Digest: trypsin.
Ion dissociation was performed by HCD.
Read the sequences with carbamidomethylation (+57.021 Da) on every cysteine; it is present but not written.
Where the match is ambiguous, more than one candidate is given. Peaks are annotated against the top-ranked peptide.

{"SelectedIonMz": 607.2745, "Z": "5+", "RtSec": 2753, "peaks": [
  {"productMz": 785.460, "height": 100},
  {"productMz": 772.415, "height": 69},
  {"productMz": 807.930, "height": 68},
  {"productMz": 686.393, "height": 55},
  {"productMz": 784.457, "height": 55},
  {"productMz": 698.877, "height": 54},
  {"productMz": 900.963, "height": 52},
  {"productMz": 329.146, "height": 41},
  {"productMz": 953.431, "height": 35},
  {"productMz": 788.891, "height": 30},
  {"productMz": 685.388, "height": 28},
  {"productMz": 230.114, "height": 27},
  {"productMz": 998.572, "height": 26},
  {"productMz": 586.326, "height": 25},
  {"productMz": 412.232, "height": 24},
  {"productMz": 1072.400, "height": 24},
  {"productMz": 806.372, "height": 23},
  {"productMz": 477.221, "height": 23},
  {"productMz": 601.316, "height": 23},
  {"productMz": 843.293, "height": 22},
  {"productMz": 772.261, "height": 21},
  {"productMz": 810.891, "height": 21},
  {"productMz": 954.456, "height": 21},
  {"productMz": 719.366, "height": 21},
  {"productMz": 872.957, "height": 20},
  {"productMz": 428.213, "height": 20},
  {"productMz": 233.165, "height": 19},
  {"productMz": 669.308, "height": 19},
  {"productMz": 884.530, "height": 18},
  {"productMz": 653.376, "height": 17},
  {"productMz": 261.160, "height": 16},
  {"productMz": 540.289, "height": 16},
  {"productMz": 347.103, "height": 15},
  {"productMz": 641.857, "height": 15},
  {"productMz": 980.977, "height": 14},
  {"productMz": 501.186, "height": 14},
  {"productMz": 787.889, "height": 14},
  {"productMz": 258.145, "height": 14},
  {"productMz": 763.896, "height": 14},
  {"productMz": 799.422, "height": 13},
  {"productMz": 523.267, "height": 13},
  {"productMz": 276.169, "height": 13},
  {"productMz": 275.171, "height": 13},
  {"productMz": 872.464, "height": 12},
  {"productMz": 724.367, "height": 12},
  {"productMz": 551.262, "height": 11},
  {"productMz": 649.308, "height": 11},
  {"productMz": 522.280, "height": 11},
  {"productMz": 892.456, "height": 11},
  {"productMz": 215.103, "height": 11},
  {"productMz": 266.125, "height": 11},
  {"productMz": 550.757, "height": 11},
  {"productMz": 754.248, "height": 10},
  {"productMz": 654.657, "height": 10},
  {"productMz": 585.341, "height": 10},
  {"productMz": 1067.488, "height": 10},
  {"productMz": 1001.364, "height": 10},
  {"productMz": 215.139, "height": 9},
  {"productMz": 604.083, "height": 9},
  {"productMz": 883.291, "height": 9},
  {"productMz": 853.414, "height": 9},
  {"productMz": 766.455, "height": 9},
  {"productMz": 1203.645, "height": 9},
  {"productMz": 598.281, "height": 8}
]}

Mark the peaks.
- y2 +QK, 275.171
- y3 +H, 412.232
- y4 +Q, 540.289
- y5 +I, 653.376
- y6 +L, 766.455
- y10^2, 641.857
- y11^2 +N, 698.877
- y12^2 +F, 772.415
- y13^2 +A, 807.930
- y15^2 +GE, 900.963
- y16^2 +C, 980.977
- b2 +TQ, 230.114
- b8, 1001.364
- b8^2, 501.186
- b9 +A, 1072.400
- y2-NH3, 258.145
- y4-H2O, 522.280
- y4-NH3, 523.267
- y12-NH3^2, 763.896
- y13-NH3^2, 799.422
- y15-NH3^2, 892.456
- int CDA, 347.103

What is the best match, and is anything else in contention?
TQETHECDACGEAFNCRISLIQHQK
Assignment confidence: 0.99

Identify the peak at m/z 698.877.
Peak m/z 698.877 -> y11^2: the last 11 residues (NCRISLIQHQK), charge 2+.

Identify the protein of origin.
Zinc finger protein 189 (ZNF189, O75820), residues 595 to 619.

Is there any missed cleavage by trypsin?
1 missed, following R17.

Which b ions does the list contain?
b2, b8 and b9.